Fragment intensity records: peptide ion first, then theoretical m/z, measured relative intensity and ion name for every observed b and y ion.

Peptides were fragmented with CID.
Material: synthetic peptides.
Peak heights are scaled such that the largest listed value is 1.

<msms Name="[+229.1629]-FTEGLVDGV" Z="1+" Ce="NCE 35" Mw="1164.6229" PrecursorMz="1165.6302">
<masses>377.239 478.286 607.329 664.350 777.434 789.399 876.503 991.530 1048.551</masses>
<heights>0.02 0.03 0.11 0.13 0.31 0.01 0.27 1.00 0.24</heights>
<ion>"b1" "b2" "b3" "b4" "b5" "y8" "b6" "b7" "b8"</ion>
</msms>

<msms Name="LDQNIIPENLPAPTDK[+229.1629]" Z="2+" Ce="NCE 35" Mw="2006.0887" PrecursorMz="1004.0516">
<masses>376.276 471.220 584.304 655.861 689.403 697.388 712.403 760.440 825.967 857.493 889.996 923.483 947.510 970.577 1037.526 1084.620 1150.610 1213.663 1310.715 1318.700 1423.799 1631.828</masses>
<heights>0.08 0.04 0.11 0.04 0.15 0.21 0.05 0.02 0.02 0.45 0.03 0.02 0.02 0.08 0.02 0.05 0.13 0.01 1.00 0.03 0.10 0.01</heights>
<ion>"y1" "b4" "b5" "y10^2" "y4" "b6" "y11^2" "y5" "y13^2" "y6" "y14^2" "b8" "y15^2" "y7" "b9" "y8" "b10" "y9" "y10" "b12" "y11" "b15"</ion>
</msms>

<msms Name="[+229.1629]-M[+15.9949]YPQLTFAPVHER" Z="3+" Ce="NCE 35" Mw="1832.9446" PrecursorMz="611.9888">
<masses>175.119 221.114 304.162 354.693 377.206 428.227 441.220 478.751 535.293 540.269 637.322 708.379 765.380 830.424 855.447 878.464 956.495 979.512 1069.579 1126.580 1197.618</masses>
<heights>0.01 0.03 0.03 0.10 0.03 0.09 0.10 0.17 0.08 0.27 1.00 0.36 0.40 0.06 0.37 0.17 0.20 0.07 0.04 0.03 0.05</heights>
<ion>"y1" "y3^2" "y2" "y6^2" "b1" "y7^2" "y3" "y8^2" "y9^2" "b2" "b3" "y6" "b4" "b12^2" "y7" "b5" "y8" "b6" "y9" "b7" "b8"</ion>
</msms>

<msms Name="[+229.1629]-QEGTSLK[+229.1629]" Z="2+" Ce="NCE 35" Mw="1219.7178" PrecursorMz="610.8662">
<masses>339.223 358.229 367.734 376.276 432.255 487.271 489.360 544.293 576.392 645.341 677.440 732.373 734.461 845.457 863.504</masses>
<heights>0.03 0.47 0.01 0.55 0.02 0.75 0.20 0.18 0.34 0.17 0.15 0.23 1.00 0.38 0.80</heights>
<ion>"y4^2" "b1" "y5^2" "y1" "y6^2" "b2" "y2" "b3" "y3" "b4" "y4" "b5" "y5" "b6" "y6"</ion>
</msms>

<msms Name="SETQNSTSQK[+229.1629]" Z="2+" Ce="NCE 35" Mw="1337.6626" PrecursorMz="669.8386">
<masses>217.082 318.130 376.276 446.188 447.248 504.334 511.277 560.231 561.801 591.366 626.323 647.263 692.414 748.311 779.446 835.343 893.489 963.401 1021.548 1122.595</masses>
<heights>0.02 0.04 0.45 0.05 0.03 0.35 0.14 0.15 1.00 0.54 0.06 0.13 0.37 0.07 0.36 0.06 0.37 0.14 0.03 0.01</heights>
<ion>"b2" "b3" "y1" "b4" "y6^2" "y2" "y7^2" "b5" "y8^2" "y3" "y9^2" "b6" "y4" "b7" "y5" "b8" "y6" "b9" "y7" "y8"</ion>
</msms>

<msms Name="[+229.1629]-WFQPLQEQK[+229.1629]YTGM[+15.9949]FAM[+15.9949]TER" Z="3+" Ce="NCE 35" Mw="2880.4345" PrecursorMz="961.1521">
<masses>691.377 822.469 904.001 1096.040 1354.169</masses>
<heights>1.00 1.00 1.00 0.50 0.50</heights>
<ion>"b3" "b9^2" "b10^2" "y16^2" "b18^2"</ion>
</msms>

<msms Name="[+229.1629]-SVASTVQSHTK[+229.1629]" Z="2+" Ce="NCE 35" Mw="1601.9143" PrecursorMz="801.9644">
<masses>317.202 376.276 415.240 416.271 464.774 477.323 487.308 515.298 558.814 574.340 594.333 614.382 643.867 675.387 701.414 774.456 829.473 902.514 928.541 989.547 1029.589 1116.621 1126.605 1187.658 1227.653 1286.727</masses>
<heights>0.41 0.69 0.09 0.56 0.02 0.97 0.70 0.05 0.07 0.47 0.02 0.82 0.12 0.58 1.00 0.85 0.65 0.96 0.63 0.54 0.49 1.00 0.36 0.80 0.34 0.32</heights>
<ion>"b1" "y1" "y5^2" "b2" "y6^2" "y2" "b3" "y7^2" "y8^2" "b4" "y9^2" "y3" "y10^2" "b5" "y4" "b6" "y5" "b7" "y6" "b8" "y7" "y8" "b9" "y9" "b10" "y10"</ion>
</msms>

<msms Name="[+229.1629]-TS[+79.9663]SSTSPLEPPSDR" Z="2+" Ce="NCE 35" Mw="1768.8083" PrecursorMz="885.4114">
<masses>331.218 377.178 474.231 498.216 571.283 585.248 636.807 672.280 700.326 773.328 813.410 860.360 910.463 997.495 1070.497 1098.543 1185.575 1199.539 1272.607 1296.592 1393.645 1480.677 1595.704</masses>
<heights>0.02 0.04 0.03 0.03 1.00 0.04 0.01 0.05 0.05 0.03 0.05 0.05 0.18 0.10 0.04 0.04 0.04 0.59 0.14 0.02 0.02 0.01 0.04</heights>
<ion>"b1" "y3" "y4" "b2" "y5" "b3" "y12^2" "b4" "y6" "b5" "y7" "b6" "y8" "y9" "b8" "y10" "y11" "b9" "y12" "b10" "b11" "b12" "b13"</ion>
</msms>